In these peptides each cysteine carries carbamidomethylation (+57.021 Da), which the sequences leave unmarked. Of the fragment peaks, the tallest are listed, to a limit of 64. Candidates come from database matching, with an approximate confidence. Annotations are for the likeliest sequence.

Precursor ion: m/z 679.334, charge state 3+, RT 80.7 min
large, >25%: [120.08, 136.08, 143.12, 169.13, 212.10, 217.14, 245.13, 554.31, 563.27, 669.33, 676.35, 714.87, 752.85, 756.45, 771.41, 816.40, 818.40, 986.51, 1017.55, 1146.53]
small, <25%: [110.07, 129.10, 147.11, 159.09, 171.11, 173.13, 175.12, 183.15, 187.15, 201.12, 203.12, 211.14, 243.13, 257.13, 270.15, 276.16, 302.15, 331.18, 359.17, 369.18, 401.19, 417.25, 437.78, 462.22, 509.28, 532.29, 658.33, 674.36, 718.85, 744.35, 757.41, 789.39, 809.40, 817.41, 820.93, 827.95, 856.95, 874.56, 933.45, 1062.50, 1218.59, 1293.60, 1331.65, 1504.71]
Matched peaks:
y1 +R: 175.12
y3 +LE: 417.25
y4 +H: 554.31
y5 +N[Deamidated]: 669.33
y6 +F: 816.40
y8 +GI: 986.51
y9 +C: 1146.53
y10 +F: 1293.60
y12 +PN: 1504.71
y12++: 752.85
y13++ +L: 809.40
b2 +LM: 245.13
b5 +SSL: 532.29
y12-NH3++: 744.35
b4-H2O: 401.19
a2: 217.14
internal PNF: 359.17
immonium H: 110.07
immonium F: 120.08
Call: LMSSLPNFCGIFN[Deamidated]HLER (prob. 99%)
Elemental formula: C90H138N24O26S2; Calculated monoisotopic mass: 2034.9656 Da; Matched intensity: 40%; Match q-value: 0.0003; Protein match: KH domain-containing RNA-binding protein QKI (Qki, Q9QYS9); Neutral mass: 2034.980 Da; Order taken from the database: L1-M2, P6-N7, G10-I11, L15-E16

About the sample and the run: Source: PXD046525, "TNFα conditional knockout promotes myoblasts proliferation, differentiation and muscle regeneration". The sample was prepared from Mus musculus. The proteins had been digested by trypsin. Setup: Orbitrap Exploris 480, HCD.